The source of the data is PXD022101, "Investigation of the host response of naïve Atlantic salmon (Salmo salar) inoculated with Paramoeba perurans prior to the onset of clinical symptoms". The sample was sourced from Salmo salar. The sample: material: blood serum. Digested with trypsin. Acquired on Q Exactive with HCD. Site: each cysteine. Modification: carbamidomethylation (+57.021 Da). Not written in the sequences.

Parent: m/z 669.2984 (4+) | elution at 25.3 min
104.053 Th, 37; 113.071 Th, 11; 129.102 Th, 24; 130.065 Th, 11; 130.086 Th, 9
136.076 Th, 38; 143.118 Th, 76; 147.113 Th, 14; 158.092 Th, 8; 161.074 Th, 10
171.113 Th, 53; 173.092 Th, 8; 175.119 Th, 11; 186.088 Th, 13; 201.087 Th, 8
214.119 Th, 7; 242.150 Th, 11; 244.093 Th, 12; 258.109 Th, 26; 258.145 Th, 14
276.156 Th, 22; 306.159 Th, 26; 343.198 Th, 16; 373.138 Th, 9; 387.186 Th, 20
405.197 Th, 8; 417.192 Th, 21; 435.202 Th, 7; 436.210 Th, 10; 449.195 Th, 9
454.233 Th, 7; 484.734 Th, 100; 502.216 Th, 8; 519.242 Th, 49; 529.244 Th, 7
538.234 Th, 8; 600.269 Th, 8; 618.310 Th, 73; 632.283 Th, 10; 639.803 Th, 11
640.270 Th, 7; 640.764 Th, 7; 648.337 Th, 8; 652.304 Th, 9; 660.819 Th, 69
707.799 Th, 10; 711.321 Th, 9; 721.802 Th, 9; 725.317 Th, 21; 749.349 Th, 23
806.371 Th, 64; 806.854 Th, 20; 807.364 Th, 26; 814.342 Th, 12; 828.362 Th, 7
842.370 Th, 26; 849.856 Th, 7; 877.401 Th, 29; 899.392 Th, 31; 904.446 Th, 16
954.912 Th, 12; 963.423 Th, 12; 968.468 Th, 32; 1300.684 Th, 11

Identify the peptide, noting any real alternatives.
GLATEGKDHCHGWYANAGMVNEEK
P(correct): 0.99

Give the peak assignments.
104.053 = imm. M, 129.102 = y1-18, 130.086 = y1-17, 136.076 = imm. Y, 143.118 = a2, 147.113 = y1, 158.092 = internal-AN-28, 171.113 = b2, 173.092 = internal-AT, 186.088 = internal-AN, 214.119 = internal-VN, 242.150 = b3, 244.093 = internal-NE, 258.145 = y2-18, 276.156 = y2, 343.198 = b4, 373.138 = internal-NEE, 387.186 = y3-18, 405.197 = y3, 454.233 = b5-18, 502.216 = y4-17, 519.242 = y4, 538.234 = b14^3+, 618.310 = y5, 632.283 = b12^2+, 725.317 = b13^2+, 749.349 = y6, 806.371 = y7, 806.854 = b14^2+, 842.370 = b15^2+, 877.401 = y8, 899.392 = b16^2+, 954.912 = b18-17^2+, 963.423 = b18^2+